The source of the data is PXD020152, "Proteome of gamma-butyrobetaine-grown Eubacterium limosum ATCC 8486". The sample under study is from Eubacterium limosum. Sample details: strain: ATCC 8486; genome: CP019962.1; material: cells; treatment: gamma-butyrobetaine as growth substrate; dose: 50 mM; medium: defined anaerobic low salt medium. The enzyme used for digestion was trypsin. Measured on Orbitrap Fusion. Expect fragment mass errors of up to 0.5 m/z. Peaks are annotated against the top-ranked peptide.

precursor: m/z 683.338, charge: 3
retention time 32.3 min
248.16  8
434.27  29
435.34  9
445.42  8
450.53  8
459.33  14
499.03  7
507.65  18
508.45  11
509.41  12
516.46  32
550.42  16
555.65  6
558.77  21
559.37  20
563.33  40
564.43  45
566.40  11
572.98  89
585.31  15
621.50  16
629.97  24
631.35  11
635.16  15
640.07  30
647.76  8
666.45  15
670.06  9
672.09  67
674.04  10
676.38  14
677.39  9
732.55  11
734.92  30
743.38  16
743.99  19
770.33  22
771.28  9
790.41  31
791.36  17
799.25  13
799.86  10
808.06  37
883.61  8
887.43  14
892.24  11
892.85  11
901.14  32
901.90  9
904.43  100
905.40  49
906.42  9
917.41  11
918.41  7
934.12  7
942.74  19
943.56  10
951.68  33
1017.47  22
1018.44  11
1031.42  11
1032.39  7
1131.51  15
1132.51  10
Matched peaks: 248.16 (y2 +TK) | 434.27 (y3 +W) | 563.33 (y4 +E) | 676.38 (y5 +L) | 790.41 (y6 +N) | 904.43 (y7 +N) | 1017.47 (y8 +I) | 509.41 (y8^2+) | 1131.51 (y9 +N) | 566.40 (y9^2+) | 640.07 (y10^2+ +F) | 732.55 (y12^2+ +GQ) | 585.31 (b6) | 770.33 (b8 +GQ) | 917.41 (b9 +F) | 459.33 (b9^2+) | 1031.42 (b10 +N) | 516.46 (b10^2+) | 572.98 (b11^2+ +I) | 629.97 (b12^2+ +N) | 743.38 (b14^2+ +NL) | 808.06 (b15^2+ +E) | 901.14 (b16^2+ +W) | 951.68 (b17^2+ +T) | 887.43 (y7-17) | 435.34 (y3 13C) | 771.28 (b8 13C) | 791.36 (y6 13C) | 905.40 (y7 13C) | 918.41 (b9 13C) | 1018.44 (y8 13C) | 1032.39 (b10 13C) | 1132.51 (y9 13C)
Shortlist:
1. AGHYGVGQFNINNLEWTK: very strong, 99%
Mods: none
Monoisotopic mass: 2046.9912 Da
Intensity explained: 63%
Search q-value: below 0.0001
Measured neutral mass: 2046.992 Da
Residues whose order the peaks leave open: A1-V6, G7-Q8